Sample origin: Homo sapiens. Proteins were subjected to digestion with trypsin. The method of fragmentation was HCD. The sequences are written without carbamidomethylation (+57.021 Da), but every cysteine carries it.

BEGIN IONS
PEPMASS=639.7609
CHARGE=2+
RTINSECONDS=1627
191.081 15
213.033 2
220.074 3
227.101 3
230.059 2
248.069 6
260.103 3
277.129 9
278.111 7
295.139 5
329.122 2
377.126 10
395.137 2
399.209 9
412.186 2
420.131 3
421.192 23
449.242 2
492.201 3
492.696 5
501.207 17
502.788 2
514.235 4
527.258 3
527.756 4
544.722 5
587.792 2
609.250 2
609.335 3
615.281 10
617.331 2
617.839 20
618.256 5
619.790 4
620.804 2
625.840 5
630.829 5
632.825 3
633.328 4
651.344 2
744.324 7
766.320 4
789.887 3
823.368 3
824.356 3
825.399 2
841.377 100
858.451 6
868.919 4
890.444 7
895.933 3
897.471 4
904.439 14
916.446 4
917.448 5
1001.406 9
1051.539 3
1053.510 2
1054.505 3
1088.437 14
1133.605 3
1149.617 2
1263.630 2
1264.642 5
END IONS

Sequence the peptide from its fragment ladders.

The precursor ion at m/z 639.7609 carries charge 2+, so its neutral mass is 1277.507 Da.

Stepping through the y ions from the C-terminus, beginning from water plus a proton (19.018):
y(n) 399.209: +380.191 = a gap, left open
y(n) 514.235: +115.026 = D
y(n) 615.281: +101.046 = T
y(n) 744.324: +129.043 = E
y(n) 841.377: +97.053 = P
y(n) 1001.406: +160.029 = C(+57.02)
y(n) 1088.437: +87.031 = S
From the last y ion up to MH+: 190.08 = F with the terminal +43.01

Reading the b ions from the N-terminus, with a proton (1.007) as the start:
b1 191.081: +190.074 = F with the terminal +43.01
b2 278.111: +87.030 = S

Partial sequence: (carb)-FSCPETD(380.191 Da).

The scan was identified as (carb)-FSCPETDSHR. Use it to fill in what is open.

The gap of 380.191 is SHR, calculated 380.192.
Peptide mass: 1277.509 Da (calculated).

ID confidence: 99%
Explained peaks: 841.38 y7, 421.19 y7++, 501.21 y8++, 191.08 b1, 1088.44 y9, 615.28 y5, 1001.41 y8, 399.21 y3, 278.11 b2, 744.32 y6, 248.07 internal SC, 492.70 y8-NH3++, 544.72 y9++, 514.24 y4, 260.10 b2-H2O, 823.37 y7-H2O, 824.36 y7-NH3, 492.20 y8-H2O++, 220.07 internal SC-CO, 420.13 b3-H2O, 227.10 internal PE, 412.19 y7-H2O++, 230.06 internal SC-H2O